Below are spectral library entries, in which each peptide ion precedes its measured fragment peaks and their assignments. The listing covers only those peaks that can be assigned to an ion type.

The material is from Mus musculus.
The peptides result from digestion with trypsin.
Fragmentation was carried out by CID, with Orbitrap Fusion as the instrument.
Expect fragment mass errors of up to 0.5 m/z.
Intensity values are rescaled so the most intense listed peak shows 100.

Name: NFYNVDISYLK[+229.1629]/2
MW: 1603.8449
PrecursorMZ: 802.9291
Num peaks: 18
376.4 84 y(1)
489.4 69 y(2)
638.3 34 b(5)
652.4 35 y(3)
672.5 36 y(9)²⁺
739.6 100 y(4)
740.5 30 y(4) iso1
753.3 27 b(6)
793.5 47 prec-H2O²⁺
849.2 33 b(7)-NH3
852.5 19 y(5)
866.4 42 b(7)
953.7 27 b(8)
967.5 80 y(6)
1066.4 18 y(7)
1180.4 23 y(8)
1229.4 31 b(10)
1230.4 19 b(10) iso1
Posterior probability: 0.99

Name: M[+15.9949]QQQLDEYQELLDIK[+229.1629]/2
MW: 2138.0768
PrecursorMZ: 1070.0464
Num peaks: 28
489.5 83 y(2)
604.3 100 y(3)
645.3 24 b(5)
717.5 54 y(4)
760.2 21 b(6)
830.6 56 y(5)
889.4 33 b(7)
959.5 58 y(6)
1035.4 22 b(8)-NH3
1052.3 68 b(8)
1061.0 31 prec-H2O²⁺
1087.5 50 y(7)
1232.5 24 y(8)-H2O
1250.5 68 y(8)
1251.5 30 y(8) iso1
1309.3 35 b(10)
1379.6 39 y(9)
1422.4 30 b(11)
1494.6 77 y(10)
1495.5 54 y(10) iso1
1535.5 39 b(12)
1536.4 23 b(12) iso1
1607.6 28 y(11)
1650.5 37 b(13)
1651.6 24 b(13) iso1
1735.7 22 y(12)
1763.5 60 b(14)
1764.4 43 b(14) iso1
Posterior probability: 0.99

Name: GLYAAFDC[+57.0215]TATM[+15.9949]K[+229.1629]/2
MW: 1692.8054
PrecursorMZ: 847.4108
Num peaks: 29
376.4 69 y(1)
377.4 16 y(1) iso1
448.4 17 a(5)
476.4 37 b(5)
523.4 46 y(2)
595.4 16 a(6)
623.4 38 b(6)
624.4 100 y(3)
625.4 28 y(3) iso1
645.8 25 y(9)²⁺
681.1 48 y(10)²⁺
695.4 49 y(4)
696.5 15 y(4) iso1
738.4 35 b(7)
762.4 18 y(11)²⁺
796.5 40 y(5)
797.5 19 y(5) iso1
898.4 17 b(8)
956.4 51 y(6)
957.5 31 y(6) iso1
999.3 17 b(9)
1070.4 27 b(10)
1071.3 84 y(7)
1072.4 64 y(7) iso1
1218.4 57 y(8)
1219.4 50 y(8) iso1
1289.5 25 y(9)
1290.5 25 y(9) iso1
1318.4 28 b(12)
Posterior probability: 0.99